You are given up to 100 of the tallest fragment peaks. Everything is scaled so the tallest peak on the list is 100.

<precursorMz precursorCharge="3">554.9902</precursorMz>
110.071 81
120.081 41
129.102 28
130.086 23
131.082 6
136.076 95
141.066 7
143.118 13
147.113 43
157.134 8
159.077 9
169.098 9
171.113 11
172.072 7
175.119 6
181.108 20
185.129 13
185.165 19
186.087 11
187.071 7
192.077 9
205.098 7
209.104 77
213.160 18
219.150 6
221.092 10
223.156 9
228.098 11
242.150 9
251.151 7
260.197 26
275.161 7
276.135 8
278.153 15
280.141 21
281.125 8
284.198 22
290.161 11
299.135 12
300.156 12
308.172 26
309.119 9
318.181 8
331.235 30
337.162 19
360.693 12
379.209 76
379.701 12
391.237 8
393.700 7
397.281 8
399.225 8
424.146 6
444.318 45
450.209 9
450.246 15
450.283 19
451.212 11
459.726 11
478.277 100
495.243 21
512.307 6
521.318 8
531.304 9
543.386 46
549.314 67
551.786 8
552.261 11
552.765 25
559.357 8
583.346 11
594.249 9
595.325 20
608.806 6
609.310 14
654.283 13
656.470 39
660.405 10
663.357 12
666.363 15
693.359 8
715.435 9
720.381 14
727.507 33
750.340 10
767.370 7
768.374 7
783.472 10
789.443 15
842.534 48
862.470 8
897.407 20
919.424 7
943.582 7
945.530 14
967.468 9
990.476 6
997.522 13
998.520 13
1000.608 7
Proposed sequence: HAVAVANGTDALVLALK - 99%
Molecular formula: C74H127N21O22 | Calculated mass: 1661.9465 Da | Error: +1.4 ppm | Explained intensity: 63% | Bonds covered: 15 of 16 | Organism: Dehalobacter restrictus
Annotated peaks: 110.071 [imm H] | 129.102 [y1-H2O] | 130.086 [y1-NH3] | 131.082 [internal GT-CO] | 141.066 [internal GT-H2O] | 143.118 [internal AV-CO] | 147.113 [y1] | 157.134 [internal AL-CO] | 159.077 [internal GT] | 171.113 [internal AV] | 172.072 [internal NG] | 181.108 [a2] | 185.129 [internal AL] | 185.165 [internal LV-CO] | 186.087 [internal AN] | 187.071 [internal DA] | 209.104 [b2] | 213.160 [internal LV] | 242.150 [internal AVA] | 260.197 [y2] | 275.161 [b6++] | 284.198 [internal ALV] | 290.161 [b3-H2O] | 300.156 [internal DAL] | 308.172 [b3] | 331.235 [y3] | 360.693 [b8++] | 379.209 [b4] | 397.281 [internal ALVL] | 399.225 [internal DALV] | 444.318 [y4] | 450.283 [a5] | 459.726 [b10-H2O++] | 478.277 [b5] | 495.243 [b11-H2O++] | 521.318 [a6] | 531.304 [b6-H2O] | 543.386 [y5] | 549.314 [b6] | 551.786 [b12-H2O++] | 656.470 [y6] | 663.357 [b7] | 720.381 [b8] | 727.507 [y7] | 842.534 [y8] | 919.424 [b10-NH3] | 943.582 [y9] | 1000.608 [y10]

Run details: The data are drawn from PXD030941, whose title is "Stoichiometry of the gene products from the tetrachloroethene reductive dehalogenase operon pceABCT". This sample is of Dehalobacter restrictus origin. Enzyme: trypsin. Setup: Orbitrap Exploris 480, HCD.